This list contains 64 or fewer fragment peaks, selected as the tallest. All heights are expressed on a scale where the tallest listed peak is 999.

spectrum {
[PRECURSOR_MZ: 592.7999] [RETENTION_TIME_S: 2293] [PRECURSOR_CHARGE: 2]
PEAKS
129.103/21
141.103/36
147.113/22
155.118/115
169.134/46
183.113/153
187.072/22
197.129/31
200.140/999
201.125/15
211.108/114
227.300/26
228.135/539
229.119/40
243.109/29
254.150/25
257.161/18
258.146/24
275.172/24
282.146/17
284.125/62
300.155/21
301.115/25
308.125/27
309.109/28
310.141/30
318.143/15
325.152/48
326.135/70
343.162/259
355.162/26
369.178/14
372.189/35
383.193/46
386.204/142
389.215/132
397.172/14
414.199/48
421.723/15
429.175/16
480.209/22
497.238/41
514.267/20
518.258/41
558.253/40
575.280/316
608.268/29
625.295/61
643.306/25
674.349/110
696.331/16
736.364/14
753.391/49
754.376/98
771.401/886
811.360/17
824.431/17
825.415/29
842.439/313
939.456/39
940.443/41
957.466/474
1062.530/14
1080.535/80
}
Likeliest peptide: NLDAPVGENQK - 99%
Intensity explained: 88% | Neutral mass: 1183.585 Da
Explained peaks:
147.113	y1
275.172	y2
389.215	y3
518.258	y4
575.280	y5
674.349	y6
771.401	y7
386.204	y7 2+
842.439	y8
421.723	y8 2+
957.466	y9
228.135	b2
343.162	b3
414.199	b4
129.103	y1-H2O
257.161	y2-H2O
258.146	y2-NH3
372.189	y3-NH3
558.253	y5-NH3
753.391	y7-H2O
754.376	y7-NH3
824.431	y8-H2O
825.415	y8-NH3
939.456	y9-H2O
940.443	y9-NH3
211.108	b2-NH3
325.152	b3-H2O
326.135	b3-NH3
397.172	b4-NH3
200.140	a2
169.134	internal PV-CO
187.072	internal DA
197.129	internal PV
201.125	internal LD-CO
229.119	internal LD
243.109	internal NQ
254.150	internal PVG
284.125	internal DAP
300.155	internal LDA
301.115	internal GEN
383.193	internal DAPV
429.175	internal GENQ
497.238	internal PVGEN
625.295	internal PVGENQ

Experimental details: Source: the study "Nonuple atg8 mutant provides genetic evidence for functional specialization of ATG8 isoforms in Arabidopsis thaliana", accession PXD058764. The sample derives from Arabidopsis thaliana. Conditions of this sample: strain: Col-0; material: seedlings, 7-day-old; extract: streptavidin pull-down of biotinylated proteins, on-bead trypsin digest. Enzyme used for proteolysis: trypsin. Fragmentation: HCD; instrument: Orbitrap Exploris 480.